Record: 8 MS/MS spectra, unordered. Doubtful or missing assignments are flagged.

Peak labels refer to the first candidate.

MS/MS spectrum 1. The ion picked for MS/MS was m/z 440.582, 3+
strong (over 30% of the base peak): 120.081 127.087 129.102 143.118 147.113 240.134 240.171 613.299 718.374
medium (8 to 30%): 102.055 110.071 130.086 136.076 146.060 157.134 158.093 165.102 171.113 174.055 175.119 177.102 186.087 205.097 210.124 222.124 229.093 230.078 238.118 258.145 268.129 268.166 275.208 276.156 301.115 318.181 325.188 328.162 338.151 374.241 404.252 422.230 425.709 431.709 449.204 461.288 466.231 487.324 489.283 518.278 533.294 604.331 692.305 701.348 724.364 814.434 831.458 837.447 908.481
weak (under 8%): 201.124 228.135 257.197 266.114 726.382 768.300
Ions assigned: -
Proposed peptide: no confident match
Observed mass: 1318.724 Da

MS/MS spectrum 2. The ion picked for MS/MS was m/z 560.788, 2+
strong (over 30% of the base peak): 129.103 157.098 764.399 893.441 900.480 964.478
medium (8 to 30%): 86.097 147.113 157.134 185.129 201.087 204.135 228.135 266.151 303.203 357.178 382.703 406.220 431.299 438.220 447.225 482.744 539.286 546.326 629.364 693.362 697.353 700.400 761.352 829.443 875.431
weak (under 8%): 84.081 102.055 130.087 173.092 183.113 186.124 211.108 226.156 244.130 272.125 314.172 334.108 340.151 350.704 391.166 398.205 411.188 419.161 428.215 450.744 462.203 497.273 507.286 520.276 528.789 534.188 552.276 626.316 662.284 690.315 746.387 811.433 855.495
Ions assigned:
  147.113 y1+
  204.135 y2+
  303.203 y3+
  431.299 y4+
  546.326 y5+
  693.362 y6+
  764.399 y7+
  382.703 y7++
  893.441 y8+
  447.225 y8++
  964.478 y9+
  482.744 y9++
  129.103 y1-H2O+
  130.087 y1-NH3+
  186.124 y2-H2O+
  629.364 y6-CH4SO+
  700.400 y7-CH4SO+
  746.387 y7-H2O+
  350.704 y7-CH4SO++
  829.443 y8-CH4SO+
  875.431 y8-H2O+
  438.220 y8-H2O++
  900.480 y9-CH4SO+
  450.744 y9-CH4SO++
  272.125 int(AEA)
  334.108 int(AM[+15.9949]D)
  391.166 int(M[+15.9949]DK)
  419.161 int(AEAM[+15.9949])
  462.203 int(AM[+15.9949]DK)
  84.081 immonium K-NH3
  86.097 immonium L/I
  102.055 immonium E
Proposed peptide: [+42.0106]-IAEAM[+15.9949]DKVGK as its M+1 isotope
Estimated confidence: good
Molecular formula: C47H82N12O17S
Observed mass: 1119.561 Da (M+1 peak)

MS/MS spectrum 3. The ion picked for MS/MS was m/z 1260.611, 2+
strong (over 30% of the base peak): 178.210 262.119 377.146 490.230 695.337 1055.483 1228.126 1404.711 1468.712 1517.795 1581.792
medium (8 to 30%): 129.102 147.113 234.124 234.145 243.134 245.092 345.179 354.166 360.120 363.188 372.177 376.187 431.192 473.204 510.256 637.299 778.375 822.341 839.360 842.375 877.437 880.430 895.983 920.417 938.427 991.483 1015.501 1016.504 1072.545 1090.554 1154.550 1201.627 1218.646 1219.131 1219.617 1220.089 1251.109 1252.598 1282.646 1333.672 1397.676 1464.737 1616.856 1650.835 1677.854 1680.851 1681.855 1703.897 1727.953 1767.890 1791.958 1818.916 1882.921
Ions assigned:
  147.113 y1+
  234.145 y2+
  363.188 y3+
  510.256 y4+
  695.337 y6+
  842.375 y7+
  1055.483 y9+
  1154.550 y10+
  1282.646 y11+
  1397.676 y12+
  1468.712 y13+
  1581.792 y14+
  1680.851 y15+
  1767.890 y16+
  1882.921 y17+
  1015.501 y18++
  262.119 b2+
  377.146 b3+
  490.230 b4+
  637.299 b5+
  839.360 b7+
  938.427 b8+
  1464.737 b13+
  1677.854 b15+
  129.102 y1-H2O+
  345.179 y3-H2O+
  778.375 y7-CH4SO+
  877.437 y8-CH4SO+
  991.483 y9-CH4SO+
  1090.554 y10-CH4SO+
  1218.646 y11-CH4SO+
  1333.672 y12-CH4SO+
  1404.711 y13-CH4SO+
  1517.795 y14-CH4SO+
  1616.856 y15-CH4SO+
  1703.897 y16-CH4SO+
  1818.916 y17-CH4SO+
  245.092 b2-NH3+
  360.120 b3-NH3+
  473.204 b4-NH3+
  920.417 b8-H2O+
  234.124 a2+
  1228.126 precursor-CH4SO++
  1251.109 precursor-H2O++
  376.187 int(FDL)
  1681.855 y15+ iso1
Proposed peptide: NFDLFDSVIADKVNVM[+15.9949]GQFESK as its M+1 isotope
Estimated confidence: firm
Molecular formula: C112H171N27O37S
Observed mass: 2519.207 Da (M+1 peak)

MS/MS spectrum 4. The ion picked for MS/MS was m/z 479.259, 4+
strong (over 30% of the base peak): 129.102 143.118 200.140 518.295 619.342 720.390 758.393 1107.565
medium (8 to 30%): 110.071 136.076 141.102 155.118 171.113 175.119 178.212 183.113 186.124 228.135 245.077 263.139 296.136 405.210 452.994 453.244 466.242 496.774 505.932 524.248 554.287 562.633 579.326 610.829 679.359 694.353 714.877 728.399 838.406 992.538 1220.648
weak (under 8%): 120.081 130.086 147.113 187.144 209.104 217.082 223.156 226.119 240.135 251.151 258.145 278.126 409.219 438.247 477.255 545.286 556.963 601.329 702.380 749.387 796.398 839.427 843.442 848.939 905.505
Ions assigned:
  175.119 y1+
  405.210 y3+
  518.295 y4+
  619.342 y5+
  720.390 y6+
  905.505 y8+
  992.538 y9+
  496.774 y9++
  1107.565 y10+
  554.287 y10++
  1220.648 y11+
  610.829 y11++
  679.359 y12++
  714.877 y13++
  758.393 y14++
  505.932 y14+++
  843.442 y16++
  562.633 y16+++
  228.135 b2+
  601.329 y5-H2O+
  702.380 y6-H2O+
  545.286 y10-H2O++
  749.387 y14-H2O++
  200.140 a2+
  143.118 int(IG-CO)
  171.113 int(IG)
  186.124 int(GK)
  209.104 int(AH)
  223.156 int(HI-CO)
  240.135 int(GIS-H2O)
  251.151 int(HI)
  258.145 int(GIS)
  278.126 int(SAH-H2O)
  296.136 int(SAH)
  409.219 int(ISAH)
  110.071 immonium H
Proposed peptide: NIGISAHIDSGKTTLTER as its M+1 isotope
Estimated confidence: good
Molecular formula: C80H137N25O29
Observed mass: 1913.007 Da (M+1 peak)

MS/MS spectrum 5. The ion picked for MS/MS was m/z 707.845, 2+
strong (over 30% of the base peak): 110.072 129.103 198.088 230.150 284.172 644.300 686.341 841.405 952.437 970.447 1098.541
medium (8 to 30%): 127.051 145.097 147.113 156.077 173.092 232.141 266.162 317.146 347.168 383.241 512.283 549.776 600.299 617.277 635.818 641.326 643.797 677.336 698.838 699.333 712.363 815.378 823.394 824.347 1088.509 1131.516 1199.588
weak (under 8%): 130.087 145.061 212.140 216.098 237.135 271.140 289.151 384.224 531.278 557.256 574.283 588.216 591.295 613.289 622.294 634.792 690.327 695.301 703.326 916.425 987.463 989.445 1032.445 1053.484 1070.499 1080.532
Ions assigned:
  147.113 y1+
  284.172 y2+
  383.241 y3+
  512.283 y4+
  641.326 y5+
  712.363 y6+
  841.405 y7+
  970.447 y8+
  1098.541 y9+
  549.776 y9++
  1199.588 y10+
  600.299 y10++
  635.818 y11++
  129.103 y1-H2O+
  130.087 y1-NH3+
  266.162 y2-H2O+
  823.394 y7-H2O+
  952.437 y8-H2O+
  1080.532 y9-H2O+
  591.295 y10-H2O++
  557.256 b10-NH3++
  698.838 precursor-NH3++
  145.097 int(AT-CO)
  173.092 int(AT)
  212.140 int(TK-H2O)
  230.150 int(TK)
  237.135 int(VH)
  110.072 immonium H
  699.333 precursor-NH3++ iso1
Proposed peptide: [+42.0106]-TATKEEAEEVHK as its M+1 isotope
Estimated confidence: firm
Molecular formula: C59H96N16O24
Observed mass: 1413.675 Da (M+1 peak)

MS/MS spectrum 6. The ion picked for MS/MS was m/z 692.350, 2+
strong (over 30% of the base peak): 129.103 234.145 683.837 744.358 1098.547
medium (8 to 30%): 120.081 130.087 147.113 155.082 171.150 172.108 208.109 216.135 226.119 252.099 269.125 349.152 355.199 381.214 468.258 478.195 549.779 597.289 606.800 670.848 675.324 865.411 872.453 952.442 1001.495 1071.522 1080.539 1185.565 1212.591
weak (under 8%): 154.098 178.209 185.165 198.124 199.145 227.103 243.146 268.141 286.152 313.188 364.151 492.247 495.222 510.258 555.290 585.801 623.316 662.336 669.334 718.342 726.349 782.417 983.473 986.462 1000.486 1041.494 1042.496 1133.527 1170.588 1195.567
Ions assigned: -
Proposed peptide: no peptide assigned
Observed mass: 1382.685 Da

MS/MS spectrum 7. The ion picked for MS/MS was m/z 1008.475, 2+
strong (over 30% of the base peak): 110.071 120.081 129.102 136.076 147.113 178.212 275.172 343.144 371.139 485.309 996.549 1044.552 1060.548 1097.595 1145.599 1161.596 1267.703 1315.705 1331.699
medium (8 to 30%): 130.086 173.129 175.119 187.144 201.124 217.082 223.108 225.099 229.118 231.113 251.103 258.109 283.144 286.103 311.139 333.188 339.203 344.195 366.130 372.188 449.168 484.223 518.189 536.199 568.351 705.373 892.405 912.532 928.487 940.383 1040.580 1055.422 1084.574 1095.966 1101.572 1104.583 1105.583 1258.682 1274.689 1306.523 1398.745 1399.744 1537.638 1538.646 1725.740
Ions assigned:
  175.119 y1+
  333.188 y3+
  705.373 y7+
  1044.552 y10+
  1145.599 y11+
  1258.682 y12+
  1315.705 y13+
  251.103 b2+
  366.130 b3+
  1398.745 y14-CH4SO+
  449.168 b4-H2O+
  536.199 b5-H2O+
  223.108 a2+
  136.076 immonium Y
  1399.744 y14-CH4SO+ iso1
Proposed peptide: SYDTSM[+15.9949]GITPLEGLAMGTR
Estimated confidence: firm
Molecular formula: C84H138N22O31S2
Observed mass: 2014.935 Da

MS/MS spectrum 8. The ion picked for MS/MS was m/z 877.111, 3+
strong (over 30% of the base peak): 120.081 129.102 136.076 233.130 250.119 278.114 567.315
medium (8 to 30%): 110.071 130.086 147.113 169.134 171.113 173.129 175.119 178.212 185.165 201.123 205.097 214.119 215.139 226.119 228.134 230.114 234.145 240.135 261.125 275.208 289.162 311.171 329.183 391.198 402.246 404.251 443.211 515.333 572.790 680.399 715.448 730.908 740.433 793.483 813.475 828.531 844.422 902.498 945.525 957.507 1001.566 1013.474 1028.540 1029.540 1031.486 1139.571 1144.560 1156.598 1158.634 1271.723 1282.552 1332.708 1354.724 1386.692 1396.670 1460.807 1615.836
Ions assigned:
  147.113 y1+
  234.145 y2+
  404.251 y4+
  567.315 y5+
  844.422 y7+
  957.507 y8+
  1028.540 y9+
  1156.598 y10+
  1386.692 y12+
  261.125 b2+
  1031.486 b11+
  1144.560 b12+
  129.102 y1-H2O+
  130.086 y1-NH3+
  1139.571 y10-NH3+
  1013.474 b11-H2O+
  233.130 a2+
  230.114 int(AGT)
  391.198 int(LNY)
  136.076 immonium Y
  1029.540 y9+ iso1
Proposed peptide: M[+15.9949]IGIDAGAGTQIVTEQALNYYGLSK
Estimated confidence: firm
Molecular formula: C115H185N29O39S
Observed mass: 2628.311 Da

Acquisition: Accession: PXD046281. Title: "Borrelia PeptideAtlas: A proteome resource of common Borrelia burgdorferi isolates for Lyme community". The sample comes from Borreliella burgdorferi. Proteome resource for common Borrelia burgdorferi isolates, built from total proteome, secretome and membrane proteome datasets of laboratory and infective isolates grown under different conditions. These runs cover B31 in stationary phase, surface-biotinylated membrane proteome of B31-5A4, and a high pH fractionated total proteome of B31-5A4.